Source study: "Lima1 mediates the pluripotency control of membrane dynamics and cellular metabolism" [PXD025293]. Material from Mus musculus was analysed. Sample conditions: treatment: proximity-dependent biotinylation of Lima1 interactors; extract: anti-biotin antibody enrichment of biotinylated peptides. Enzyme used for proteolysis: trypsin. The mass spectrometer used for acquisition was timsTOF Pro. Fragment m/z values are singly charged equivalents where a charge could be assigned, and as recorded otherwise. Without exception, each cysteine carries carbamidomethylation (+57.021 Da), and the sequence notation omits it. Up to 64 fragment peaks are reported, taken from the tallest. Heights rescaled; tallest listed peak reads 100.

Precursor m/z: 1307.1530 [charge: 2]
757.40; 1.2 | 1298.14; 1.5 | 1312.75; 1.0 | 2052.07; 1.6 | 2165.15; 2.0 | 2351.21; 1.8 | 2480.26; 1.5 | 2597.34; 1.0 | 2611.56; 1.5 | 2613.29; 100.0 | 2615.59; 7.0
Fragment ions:
ion	m/z
b6	757.40
b18	2052.07
b19 +L	2165.15
b21 +GE	2351.21
b22 +E	2480.26
precursor-H2O²⁺	1298.14
precursor	2613.29
Proposed sequence: IPNFWVTTFVNHPQVSALLGEED
Probability: 0.60